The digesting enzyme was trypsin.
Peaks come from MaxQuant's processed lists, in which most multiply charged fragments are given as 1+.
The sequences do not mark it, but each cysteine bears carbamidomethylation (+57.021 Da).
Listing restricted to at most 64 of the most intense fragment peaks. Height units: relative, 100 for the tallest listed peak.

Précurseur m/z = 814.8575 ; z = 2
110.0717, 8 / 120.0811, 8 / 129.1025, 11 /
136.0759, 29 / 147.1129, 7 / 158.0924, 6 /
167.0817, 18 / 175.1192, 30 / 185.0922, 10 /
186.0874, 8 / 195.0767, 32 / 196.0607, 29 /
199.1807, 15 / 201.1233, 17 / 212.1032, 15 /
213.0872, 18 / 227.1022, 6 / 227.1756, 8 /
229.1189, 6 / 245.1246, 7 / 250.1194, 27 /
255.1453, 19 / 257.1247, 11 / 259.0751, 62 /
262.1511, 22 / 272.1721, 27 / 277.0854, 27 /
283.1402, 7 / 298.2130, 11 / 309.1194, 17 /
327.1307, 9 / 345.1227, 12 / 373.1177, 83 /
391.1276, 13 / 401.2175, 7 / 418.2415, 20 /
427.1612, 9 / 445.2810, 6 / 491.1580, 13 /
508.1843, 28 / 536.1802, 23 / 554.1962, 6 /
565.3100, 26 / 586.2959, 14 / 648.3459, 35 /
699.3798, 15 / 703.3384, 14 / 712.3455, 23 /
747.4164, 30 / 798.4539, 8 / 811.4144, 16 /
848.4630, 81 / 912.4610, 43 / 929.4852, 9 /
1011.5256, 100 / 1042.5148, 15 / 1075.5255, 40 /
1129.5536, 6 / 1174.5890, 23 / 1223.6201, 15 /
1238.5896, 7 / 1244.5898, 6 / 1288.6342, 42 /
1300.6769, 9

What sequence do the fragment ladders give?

For the precursor at m/z 814.8575 in charge state 2+, the neutral mass is 1627.700 Da.

From the C-terminus, the y series, with water plus one proton (19.018) as its origin:
y1 175.1192: +156.1014 = R
y2 262.1511: +87.0319 = S
y 418.2415: +156.0904 = tentatively R, or G + V, order unknown
y 565.3100: +147.0685 = F
y 712.3455: +147.0355 = M(+15.99)
y 811.4144: +99.0689 = V
y 912.4610: +101.0466 = T
y 1075.5255: +163.0645 = Y
y 1238.5896: +163.0641 = Y
Remaining mass between the last y ion and MH+: 390.12 = a stretch that the mass alone does not identify

b ladder, starting at 1.007 for a proton, read from the N-terminus:
b2 277.0854: +276.0781 = tentatively E + M(+15.99), order unknown
b3 391.1276: +114.0422 = N
b4 554.1962: +163.0686 = Y

Sequence with mass gaps: [gap 276.0781]NYYTVM(ox)F[gap 156.0904]SR.

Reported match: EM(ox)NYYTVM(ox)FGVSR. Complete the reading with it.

276.0781: EM(ox), 276.078 by calculation
156.0904: GV, 156.090 by calculation
The whole peptide comes to 1627.701 Da, against 1627.700 measured.

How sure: high
What each peak is: 120.0811 -> F immonium, 136.0759 -> Y immonium, 158.0924 -> y1-17, 175.1192 -> y1, 213.0872 -> b2-64, 245.1246 -> y2-17, 259.0751 -> b2-18, 262.1511 -> y2, 277.0854 -> b2, 327.1307 -> b3-64, 373.1177 -> b3-18, 391.1276 -> b3, 401.2175 -> y4-17, 418.2415 -> y4, 536.1802 -> b4-18, 554.1962 -> b4, 565.3100 -> y5, 648.3459 -> y6-64, 712.3455 -> y6, 747.4164 -> y7-64, 811.4144 -> y7, 848.4630 -> y8-64, 912.4610 -> y8, 1011.5256 -> y9-64, 1075.5255 -> y9, 1174.5890 -> y10-64, 1238.5896 -> y10, 1288.6342 -> y11-64